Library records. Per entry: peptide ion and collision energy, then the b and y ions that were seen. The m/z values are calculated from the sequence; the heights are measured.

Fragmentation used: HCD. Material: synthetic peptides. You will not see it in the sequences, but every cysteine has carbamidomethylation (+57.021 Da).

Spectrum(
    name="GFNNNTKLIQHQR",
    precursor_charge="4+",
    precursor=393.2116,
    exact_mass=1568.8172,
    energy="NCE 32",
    peaks=[(175.119, 41, "y1+"), (205.097, 17, "b2+"), (220.622, 15, "y3++"), (284.651, 7, "y4++"), (303.178, 46, "y2+"), (341.193, 17, "y5++"), (379.888, 4, "y9+++"), (397.735, 41, "y6++"), (440.236, 100, "y3+"), (455.916, 4, "y11+++"), (461.783, 30, "y7++"), (501.772, 4, "b9++"), (512.307, 28, "y8++"), (565.801, 2, "b10++"), (568.295, 98, "y4+"), (626.349, 11, "y10++"), (681.379, 61, "y5+"), (683.371, 7, "y11++"), (794.463, 63, "y6+"), (922.558, 11, "y7+"), (1023.606, 2, "y8+")]
)

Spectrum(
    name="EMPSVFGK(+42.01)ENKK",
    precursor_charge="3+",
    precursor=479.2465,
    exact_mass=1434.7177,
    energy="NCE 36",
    peaks=[(147.113, 20, "y1+"), (261.090, 2, "b2+"), (275.208, 9, "y2+"), (344.703, 3, "y5++"), (373.214, 8, "y6++"), (389.251, 15, "y3+"), (446.748, 51, "y7++"), (496.282, 18, "y8++"), (518.293, 20, "y4+"), (539.798, 33, "y9++"), (588.325, 25, "y10++"), (688.399, 14, "y5+"), (745.420, 77, "y6+"), (892.489, 100, "y7+"), (991.557, 21, "y8+"), (1078.589, 37, "y9+")]
)

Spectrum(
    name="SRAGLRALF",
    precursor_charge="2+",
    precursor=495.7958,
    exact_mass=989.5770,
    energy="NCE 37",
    peaks=[(166.086, 49, "y1+"), (244.140, 15, "b2+"), (279.170, 11, "y2+"), (315.178, 3, "b3+"), (321.196, 45, "b6++"), (356.714, 20, "b7++"), (372.199, 6, "b4+"), (413.256, 15, "b8++"), (452.280, 8, "y8++"), (485.283, 15, "b5+"), (506.309, 6, "y4+"), (619.393, 4, "y5+"), (676.414, 34, "y6+"), (747.451, 100, "y7+")]
)

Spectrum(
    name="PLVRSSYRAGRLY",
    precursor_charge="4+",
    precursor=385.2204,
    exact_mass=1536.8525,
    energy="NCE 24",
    peaks=[(211.144, 2, "b2+"), (410.223, 1, "y10+++"), (443.246, 43, "y11+++"), (480.941, 100, "y12+++"), (536.780, 1, "y9++")]
)

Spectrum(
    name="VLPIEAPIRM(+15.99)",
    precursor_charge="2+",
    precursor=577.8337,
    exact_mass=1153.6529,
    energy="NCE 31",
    peaks=[(166.053, 7, "y1+"), (213.160, 9, "b2+"), (310.213, 2, "b3+"), (423.231, 2, "y7++"), (471.758, 100, "y8++"), (528.299, 4, "y9++"), (532.291, 20, "y4+"), (603.328, 16, "y5+"), (732.371, 45, "y6+"), (845.455, 10, "y7+"), (942.508, 20, "y8+")]
)

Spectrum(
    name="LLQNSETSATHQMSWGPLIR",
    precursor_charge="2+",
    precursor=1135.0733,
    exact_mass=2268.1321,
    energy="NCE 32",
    peaks=[(175.119, 54, "y1+"), (227.175, 23, "b2+"), (288.203, 15, "y2+"), (355.234, 23, "b3+"), (469.277, 15, "b4+"), (498.340, 31, "y4+"), (555.361, 85, "y5+"), (612.819, 8, "y10++"), (741.441, 38, "y6+"), (792.901, 15, "y14++"), (828.473, 77, "y7+"), (900.939, 15, "y16++"), (957.960, 23, "y17++"), (959.513, 69, "y8+"), (1021.989, 23, "y18++"), (1078.531, 23, "y19++"), (1087.572, 92, "y9+"), (1182.575, 15, "b11+"), (1224.631, 100, "y10+"), (1310.634, 23, "b12+"), (1325.678, 69, "y11+"), (1396.715, 54, "y12+"), (1441.674, 15, "b13+"), (1483.747, 62, "y13+"), (1584.795, 62, "y14+"), (1713.838, 23, "y15+"), (1714.785, 23, "b15+"), (1800.870, 23, "y16+"), (1914.913, 15, "y17+")]
)

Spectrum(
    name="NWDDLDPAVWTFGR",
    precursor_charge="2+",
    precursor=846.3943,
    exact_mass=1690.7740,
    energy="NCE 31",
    peaks=[(175.119, 2, "y1+"), (232.140, 4, "y2+"), (301.130, 18, "b2+"), (379.209, 5, "y3+"), (416.156, 5, "b3+"), (467.251, 2, "y8++"), (480.257, 11, "y4+"), (531.183, 9, "b4+"), (644.267, 3, "b5+"), (666.336, 23, "y5+"), (759.294, 3, "b6+"), (765.404, 5, "y6+"), (836.441, 4, "y7+"), (933.494, 100, "y8+"), (1048.521, 24, "y9+"), (1161.605, 8, "y10+"), (1276.632, 10, "y11+"), (1391.659, 17, "y12+")]
)

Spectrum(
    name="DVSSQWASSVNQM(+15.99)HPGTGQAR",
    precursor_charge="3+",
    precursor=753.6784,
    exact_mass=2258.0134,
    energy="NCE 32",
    peaks=[(175.119, 19, "y1+"), (215.103, 32, "b2+"), (302.135, 13, "b3+"), (431.236, 9, "y4+"), (485.730, 5, "y9++"), (517.225, 7, "b5+"), (532.284, 6, "y5+"), (589.305, 6, "y6+"), (606.781, 12, "y11++"), (656.315, 14, "y12++"), (686.358, 100, "y7+"), (699.831, 20, "y13++"), (703.305, 12, "b6+"), (743.347, 39, "y14++"), (778.865, 49, "y15++"), (823.417, 28, "y8+"), (871.905, 33, "y16++"), (970.452, 8, "y9+"), (979.450, 9, "y18++"), (1098.511, 9, "y10+")]
)

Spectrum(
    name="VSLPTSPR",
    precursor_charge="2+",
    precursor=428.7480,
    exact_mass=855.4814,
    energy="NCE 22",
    peaks=[(187.108, 9, "b2+"), (279.156, 37, "y5++"), (300.192, 2, "b3+"), (335.698, 26, "y6++"), (359.204, 1, "y3+"), (460.251, 4, "y4+"), (557.304, 100, "y5+"), (670.388, 12, "y6+"), (757.420, 14, "y7+")]
)

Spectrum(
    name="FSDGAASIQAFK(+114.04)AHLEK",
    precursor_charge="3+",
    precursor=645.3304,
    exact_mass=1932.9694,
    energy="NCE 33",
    peaks=[(147.113, 34, "y1+"), (235.108, 57, "b2+"), (276.155, 23, "y2+"), (350.135, 10, "b3+"), (389.239, 31, "y3+"), (526.298, 48, "y4+"), (529.293, 10, "y8++"), (593.322, 14, "y9++"), (597.336, 56, "y5+"), (649.864, 17, "y10++"), (669.328, 7, "b12++"), (693.380, 33, "y11++"), (728.899, 43, "y12++"), (764.418, 13, "y13++"), (792.928, 22, "y14++"), (839.473, 59, "y6+"), (850.442, 30, "y15++"), (893.958, 30, "y16++"), (986.542, 72, "y7+"), (1057.579, 100, "y8+"), (1185.637, 76, "y9+"), (1298.722, 25, "y10+"), (1385.754, 22, "y11+"), (1456.791, 7, "y12+")]
)

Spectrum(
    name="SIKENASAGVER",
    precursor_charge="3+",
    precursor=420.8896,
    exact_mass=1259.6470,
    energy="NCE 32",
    peaks=[(175.119, 32, "y1+"), (201.123, 9, "b2+"), (202.119, 2, "y3++"), (266.148, 2, "y5++"), (286.656, 2, "b5++"), (304.162, 23, "y2+"), (322.174, 2, "b6++"), (403.230, 13, "y3+"), (458.261, 5, "b4+"), (460.251, 100, "y4+"), (530.773, 6, "y10++"), (531.289, 73, "y5+"), (572.304, 16, "b5+"), (618.321, 30, "y6+"), (643.341, 12, "b6+"), (689.358, 2, "y7+"), (730.373, 3, "b7+"), (803.401, 4, "y8+"), (932.443, 4, "y9+")]
)

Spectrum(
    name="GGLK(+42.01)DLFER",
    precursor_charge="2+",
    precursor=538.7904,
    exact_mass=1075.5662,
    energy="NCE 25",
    peaks=[(115.050, 1, "b2+"), (175.119, 13, "y1+"), (228.134, 14, "b3+"), (304.162, 16, "y2+"), (398.240, 29, "b4+"), (425.227, 39, "y6++"), (451.230, 34, "y3+"), (481.769, 50, "y7++"), (510.280, 11, "y8++"), (513.267, 10, "b5+"), (564.314, 22, "y4+"), (626.351, 10, "b6+"), (679.341, 100, "y5+"), (773.419, 5, "b7+"), (849.446, 54, "y6+"), (902.462, 3, "b8+"), (962.531, 3, "y7+")]
)

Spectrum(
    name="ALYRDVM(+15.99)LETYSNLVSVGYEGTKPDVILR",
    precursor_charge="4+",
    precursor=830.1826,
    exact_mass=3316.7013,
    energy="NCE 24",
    peaks=[(175.119, 3, "y1+"), (185.128, 4, "b2+"), (401.287, 2, "y3+"), (433.215, 13, "b7++"), (489.758, 6, "b8++"), (499.803, 1, "y9++"), (500.355, 3, "y4+"), (504.293, 2, "b4+"), (554.279, 10, "b9++"), (564.325, 2, "y10++"), (604.803, 15, "b10++"), (619.320, 2, "b5+"), (645.856, 4, "y11++"), (674.367, 23, "y12++"), (686.334, 3, "b11++"), (704.044, 1, "y19+++"), (712.435, 9, "y6+"), (718.388, 6, "b6+"), (723.901, 15, "y13++"), (729.850, 7, "b12++"), (767.417, 68, "y14++"), (786.872, 5, "b13++"), (816.951, 100, "y15++"), (840.530, 2, "y7+"), (843.414, 35, "b14++"), (865.424, 18, "b7+"), (873.493, 19, "y16++"), (892.948, 3, "b15++"), (900.470, 1, "y24+++"), (930.515, 24, "y17++"), (974.031, 38, "y18++"), (978.508, 13, "b8+"), (998.599, 4, "y9+"), (1045.201, 2, "y27+++"), (1048.537, 1, "b28+++"), (1055.563, 16, "y19++"), (1106.086, 17, "y20++"), (1107.550, 15, "b9+"), (1127.642, 2, "y10+"), (1170.608, 3, "y21++"), (1208.598, 10, "b10+"), (1227.150, 2, "y22++"), (1347.727, 3, "y12+"), (1371.661, 3, "b11+"), (1458.693, 1, "b12+"), (1533.827, 2, "y14+"), (1572.736, 1, "b13+")]
)

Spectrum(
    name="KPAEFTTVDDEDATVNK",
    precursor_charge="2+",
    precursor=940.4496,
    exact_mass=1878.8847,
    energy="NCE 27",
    peaks=[(147.113, 13, "y1+"), (226.155, 33, "b2+"), (261.156, 100, "y2+"), (297.192, 11, "b3+"), (360.224, 30, "y3+"), (426.235, 11, "b4+"), (461.272, 20, "y4+"), (532.309, 43, "y5+"), (573.303, 24, "b5+"), (647.336, 15, "y6+"), (674.351, 18, "b6+"), (674.799, 24, "b12++"), (760.841, 9, "b14++"), (775.398, 24, "b7+"), (776.378, 20, "y7+"), (874.467, 27, "b8+"), (876.402, 59, "y16++"), (891.405, 43, "y8+"), (989.494, 22, "b9+"), (1006.432, 33, "y9+"), (1104.521, 23, "b10+"), (1105.501, 25, "y10+"), (1206.548, 40, "y11+"), (1307.596, 40, "y12+"), (1348.590, 25, "b12+"), (1419.627, 17, "b13+"), (1454.665, 24, "y13+"), (1520.675, 20, "b14+"), (1583.707, 25, "y14+"), (1619.744, 28, "b15+"), (1654.744, 34, "y15+"), (1733.786, 9, "b16+"), (1751.797, 17, "y16+")]
)